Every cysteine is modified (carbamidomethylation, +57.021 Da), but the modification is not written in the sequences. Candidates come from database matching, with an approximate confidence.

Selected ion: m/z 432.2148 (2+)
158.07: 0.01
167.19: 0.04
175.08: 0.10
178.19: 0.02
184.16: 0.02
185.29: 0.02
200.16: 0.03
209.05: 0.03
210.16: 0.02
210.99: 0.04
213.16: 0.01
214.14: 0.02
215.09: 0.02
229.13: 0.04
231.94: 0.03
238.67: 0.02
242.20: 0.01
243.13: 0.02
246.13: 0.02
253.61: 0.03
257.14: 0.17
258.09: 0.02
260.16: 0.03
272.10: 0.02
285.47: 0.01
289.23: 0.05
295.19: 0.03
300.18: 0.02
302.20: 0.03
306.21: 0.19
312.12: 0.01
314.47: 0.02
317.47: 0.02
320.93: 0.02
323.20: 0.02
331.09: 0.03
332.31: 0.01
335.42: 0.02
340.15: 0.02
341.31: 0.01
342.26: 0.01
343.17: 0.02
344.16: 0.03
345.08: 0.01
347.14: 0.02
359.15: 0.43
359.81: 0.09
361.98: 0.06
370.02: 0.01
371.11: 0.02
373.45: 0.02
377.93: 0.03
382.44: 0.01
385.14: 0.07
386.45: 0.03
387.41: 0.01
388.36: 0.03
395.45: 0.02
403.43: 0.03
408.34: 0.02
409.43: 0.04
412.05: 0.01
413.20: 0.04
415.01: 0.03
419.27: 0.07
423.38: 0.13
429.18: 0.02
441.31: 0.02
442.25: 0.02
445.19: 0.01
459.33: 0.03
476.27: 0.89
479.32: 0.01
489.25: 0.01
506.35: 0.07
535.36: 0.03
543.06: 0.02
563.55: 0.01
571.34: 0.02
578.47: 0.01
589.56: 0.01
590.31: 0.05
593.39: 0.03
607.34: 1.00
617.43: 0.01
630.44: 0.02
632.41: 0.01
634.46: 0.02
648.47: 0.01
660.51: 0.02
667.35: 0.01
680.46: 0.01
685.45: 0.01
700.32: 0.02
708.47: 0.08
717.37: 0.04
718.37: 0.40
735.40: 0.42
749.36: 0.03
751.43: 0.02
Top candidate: GAQMAVMR (very high)
Chemical formula: C34H62N12O10S2 | Calculated mass: 862.4153 Da | Intensity explained: 56% | Backbone bonds with an ion: 5 of 7 | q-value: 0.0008 | Precursor neutral mass: 862.415 Da | Residues the ladder does not order: G1-A2, A5-V6
Peak annotations: 175.08 is y1, 229.13 is a3, 257.14 is b3, 306.21 is y2, 423.38 is parent-18(2+), 441.31 is b5-18, 476.27 is y4, 590.31 is y5-17, 607.34 is y5, 718.37 is y6-17, 735.40 is y6

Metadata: Recorded for this sample: run type: fraction series; organism: Candidatus Nanohaloarchaeum antarcticus with Halorubrum lacusprofundi (enrichment co-culture); material: cells (whole cell protein extract); extract: SDS-PAGE gel slice, in-gel trypsin digest; fraction: gel slice 175-315 kDa. enzyme=trypsin. What were the spectra measured on? Orbitrap Fusion Lumos. Fragments were measured at unit resolution, so match them within 0.5 m/z.